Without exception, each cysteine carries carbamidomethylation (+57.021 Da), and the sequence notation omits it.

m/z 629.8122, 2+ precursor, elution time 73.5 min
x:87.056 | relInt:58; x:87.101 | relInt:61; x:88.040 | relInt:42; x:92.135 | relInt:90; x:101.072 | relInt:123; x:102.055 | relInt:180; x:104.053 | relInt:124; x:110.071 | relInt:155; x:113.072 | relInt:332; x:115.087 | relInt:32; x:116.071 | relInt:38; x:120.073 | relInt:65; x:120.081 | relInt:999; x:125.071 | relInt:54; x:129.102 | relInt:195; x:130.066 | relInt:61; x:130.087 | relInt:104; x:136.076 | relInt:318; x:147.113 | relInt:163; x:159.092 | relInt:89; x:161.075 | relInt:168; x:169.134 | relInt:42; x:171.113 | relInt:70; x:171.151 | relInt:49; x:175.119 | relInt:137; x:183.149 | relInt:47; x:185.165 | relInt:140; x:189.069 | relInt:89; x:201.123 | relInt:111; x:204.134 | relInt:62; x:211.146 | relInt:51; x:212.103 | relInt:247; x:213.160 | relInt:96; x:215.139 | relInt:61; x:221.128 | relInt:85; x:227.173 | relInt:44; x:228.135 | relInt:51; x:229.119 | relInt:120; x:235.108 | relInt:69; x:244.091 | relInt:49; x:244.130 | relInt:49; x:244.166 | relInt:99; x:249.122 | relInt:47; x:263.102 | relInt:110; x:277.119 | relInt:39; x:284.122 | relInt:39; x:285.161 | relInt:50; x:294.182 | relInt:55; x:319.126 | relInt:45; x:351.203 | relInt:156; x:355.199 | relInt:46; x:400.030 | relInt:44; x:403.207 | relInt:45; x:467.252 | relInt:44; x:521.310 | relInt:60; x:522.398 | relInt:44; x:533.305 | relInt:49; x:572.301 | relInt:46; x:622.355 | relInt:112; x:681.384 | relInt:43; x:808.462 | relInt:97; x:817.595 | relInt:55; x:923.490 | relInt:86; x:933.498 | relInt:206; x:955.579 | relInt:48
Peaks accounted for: imm D = 88.040; imm M = 104.053; imm F = 120.081; y1-H2O = 129.102; y1-NH3 = 130.087; y1 = 147.113; a2 = 161.075; b2 = 189.069; y2 = 204.134; y3 = 351.203; y5 = 521.310; y6 = 622.355; y8 = 808.462; y9 = 923.490
Top candidate: GMFDSVTGLFGK
Estimated probability: 99%
Mods: none
Calculated monoisotopic mass: 1257.6064 Da
Backbone bonds with an ion: 8 of 11
Precursor neutral mass: 1257.610 Da

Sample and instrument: Cleaved with trypsin. Tandem mass spectra were obtained by HCD.